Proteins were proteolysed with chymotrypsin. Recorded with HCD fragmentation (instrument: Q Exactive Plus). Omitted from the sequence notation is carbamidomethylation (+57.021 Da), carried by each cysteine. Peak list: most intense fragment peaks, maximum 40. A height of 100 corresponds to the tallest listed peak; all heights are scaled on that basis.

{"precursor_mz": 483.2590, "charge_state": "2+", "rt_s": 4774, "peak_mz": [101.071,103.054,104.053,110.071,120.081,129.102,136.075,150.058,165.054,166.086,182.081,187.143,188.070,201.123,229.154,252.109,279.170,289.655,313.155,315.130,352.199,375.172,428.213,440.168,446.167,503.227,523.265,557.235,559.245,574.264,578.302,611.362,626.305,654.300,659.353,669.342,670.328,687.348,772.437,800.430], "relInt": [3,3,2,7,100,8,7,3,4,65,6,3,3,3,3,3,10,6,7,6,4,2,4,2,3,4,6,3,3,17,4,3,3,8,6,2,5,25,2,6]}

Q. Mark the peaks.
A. immonium Q (101.071); immonium M (104.053); immonium F (120.081); y1 (166.086); y2 (279.170); int DQA (315.130); b3 (375.172); int DQAI (428.213); int MDQA (446.167); b4 (503.227); b5-NH3 (557.235); b5 (574.264); a6 (659.353); b6-H2O (669.342); b6-NH3 (670.328); b6 (687.348); a7 (772.437); b7 (800.430)

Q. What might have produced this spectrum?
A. KMDQAIIF (confidence 99%)

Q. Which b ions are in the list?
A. b3, b4, b5, b6 and b7.

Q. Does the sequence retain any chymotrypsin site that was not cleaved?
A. It has none.

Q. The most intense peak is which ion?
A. m/z 120.081 corresponds to immonium F, i.e. the immonium ion of phenylalanine.